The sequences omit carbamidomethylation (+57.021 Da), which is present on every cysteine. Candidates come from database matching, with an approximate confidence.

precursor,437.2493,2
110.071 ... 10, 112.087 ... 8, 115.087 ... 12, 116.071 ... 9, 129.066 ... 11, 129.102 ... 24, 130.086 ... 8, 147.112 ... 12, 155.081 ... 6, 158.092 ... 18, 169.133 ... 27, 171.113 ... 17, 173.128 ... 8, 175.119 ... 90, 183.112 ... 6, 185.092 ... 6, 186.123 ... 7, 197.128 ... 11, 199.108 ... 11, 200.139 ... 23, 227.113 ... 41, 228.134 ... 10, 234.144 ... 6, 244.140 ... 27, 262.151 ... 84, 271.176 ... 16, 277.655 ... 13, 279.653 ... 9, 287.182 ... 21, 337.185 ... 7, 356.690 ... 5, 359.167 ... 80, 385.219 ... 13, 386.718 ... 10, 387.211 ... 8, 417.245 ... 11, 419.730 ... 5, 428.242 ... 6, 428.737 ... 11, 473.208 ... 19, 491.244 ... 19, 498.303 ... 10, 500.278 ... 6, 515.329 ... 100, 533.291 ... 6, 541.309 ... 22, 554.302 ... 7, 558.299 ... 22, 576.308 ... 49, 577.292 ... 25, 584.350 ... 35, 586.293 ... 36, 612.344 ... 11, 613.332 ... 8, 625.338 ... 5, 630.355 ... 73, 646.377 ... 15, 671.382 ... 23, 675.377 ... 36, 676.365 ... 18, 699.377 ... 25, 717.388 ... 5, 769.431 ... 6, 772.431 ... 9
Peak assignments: 112.087 = immonium R-17, 158.092 = y1-17, 175.119 = y1, 200.139 = NI-28 internal, 227.113 = b2-17, 228.134 = NI internal, 244.140 = b2, 271.176 = y2-17, 359.167 = b3, 385.219 = y6-17^2, 428.242 = precursor-18^2, 428.737 = precursor-17^2, 473.208 = b4, 498.303 = y4-17, 515.329 = y4, 558.299 = a5, 586.293 = b5, 613.332 = y5-17, 630.355 = y5, 671.382 = a6, 699.377 = b6, 769.431 = y6-17
Best candidate: SRN(deam)NILR (99%)
Modifications: deamidation on N3 | Molecular formula: C35H64N14O12 | Monoisotopic mass: 872.4828 Da | Precursor mass error: +1.4 ppm | Matched intensity: 51% | Bond coverage: 5 of 6 | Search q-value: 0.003 | Species: Homo sapiens | Neutral mass: 872.484 Da | Order not shown by the fragments: S1-R2

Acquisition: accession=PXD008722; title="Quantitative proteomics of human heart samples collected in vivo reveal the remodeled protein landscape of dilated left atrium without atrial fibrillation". Species of origin: Homo sapiens. Sample details: material: right atrium biopsy; clinical group: mitral valve regurgitation; fraction: 4. Proteins were cut into peptides with trypsin. The fragmentation method was HCD, and the measurements were made on Q Exactive.